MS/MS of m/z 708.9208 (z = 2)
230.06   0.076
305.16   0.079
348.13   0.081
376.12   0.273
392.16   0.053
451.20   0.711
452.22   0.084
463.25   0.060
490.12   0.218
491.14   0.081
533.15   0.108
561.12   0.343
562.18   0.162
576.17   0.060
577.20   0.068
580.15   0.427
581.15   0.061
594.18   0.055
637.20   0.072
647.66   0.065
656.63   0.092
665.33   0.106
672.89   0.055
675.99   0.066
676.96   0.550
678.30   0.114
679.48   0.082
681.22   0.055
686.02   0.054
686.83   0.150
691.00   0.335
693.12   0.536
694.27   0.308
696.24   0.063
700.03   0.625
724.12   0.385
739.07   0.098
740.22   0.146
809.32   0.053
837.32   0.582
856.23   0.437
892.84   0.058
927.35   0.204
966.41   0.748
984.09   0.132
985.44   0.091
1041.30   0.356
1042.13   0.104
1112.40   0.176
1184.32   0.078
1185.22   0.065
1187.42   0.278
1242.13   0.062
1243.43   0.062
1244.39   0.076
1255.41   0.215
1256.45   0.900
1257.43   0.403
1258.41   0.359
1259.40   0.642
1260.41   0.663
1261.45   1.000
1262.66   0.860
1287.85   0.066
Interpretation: (tmtpro)-ANAYLEK(tmtpro) 99%
Chemical formula: C52[13C]14H107N11[15N]4O18; Matched intensity: 44%; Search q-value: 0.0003; Measured neutral mass: 1415.827 Da; Residues whose order the peaks leave open: none
Fragment assignments: b6 (966.41), y1 (451.20), precursor-H2O^2 (700.03), b5 (837.32), y3 (693.12), y4 (856.23), y2 (580.15), b4 (724.12), y6 (1041.30), b3 (561.12), y3+i (694.27), b1 (376.12), b2 (490.12), y5 (927.35), b3+i (562.18), a3 (533.15), y6+i (1042.13), y1+i (452.22), a1 (348.13), b2+i (491.14), a4 (696.24), y2+i (581.15), a5 (809.32)

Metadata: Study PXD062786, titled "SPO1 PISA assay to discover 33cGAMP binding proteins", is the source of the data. Organism(s): Bacillus phage SPO1. Sample conditions: material: phage-infected cell lysate; extract: soluble protein after heat treatment (PISA); multiplexed conditions: buffer control, 3′3′-cGAMP 200 µM, 3′3′-cGG 200 µM; heat gradient 48–58 °C. Proteins were cut into peptides with trypsin. The instrument in this experiment was Orbitrap Eclipse; ions were fragmented by CID. Low-resolution MS/MS; allow 0.5 m/z on fragment masses.